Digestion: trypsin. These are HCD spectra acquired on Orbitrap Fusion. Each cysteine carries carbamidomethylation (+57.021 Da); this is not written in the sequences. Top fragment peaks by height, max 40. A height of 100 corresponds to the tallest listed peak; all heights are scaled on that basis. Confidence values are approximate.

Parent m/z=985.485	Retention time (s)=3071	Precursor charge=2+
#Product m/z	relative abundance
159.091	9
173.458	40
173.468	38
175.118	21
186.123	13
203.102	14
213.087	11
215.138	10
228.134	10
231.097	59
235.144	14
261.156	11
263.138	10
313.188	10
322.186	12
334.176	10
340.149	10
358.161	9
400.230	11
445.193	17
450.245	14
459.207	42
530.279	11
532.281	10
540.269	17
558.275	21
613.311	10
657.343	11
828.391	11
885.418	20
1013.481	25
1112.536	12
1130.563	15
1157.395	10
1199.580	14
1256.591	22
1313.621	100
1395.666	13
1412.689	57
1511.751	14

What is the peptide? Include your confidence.
TELDVVGGSVQGNTYQFR
How sure: 99%

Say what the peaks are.
y1	175.12
y2	322.19
y3	450.25
y4	613.31
y6	828.39
y7	885.42
y8	1013.48
y9	1112.54
y10	1199.58
y12	1313.62
y13	1412.69
y14	1511.75
b2	231.10
b4	459.21
b5	558.28
b6	657.34
y13-17	1395.67
b2-18	213.09
b5-18	540.27
a2	203.10
a5	530.28
VQ internal	228.13
VVGG internal	313.19
ELD-18 internal	340.15
ELD internal	358.16

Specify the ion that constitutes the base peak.
For m/z 1313.621, the assignment is y12: the last 12 residues (GGSVQGNTYQFR), charge 1+.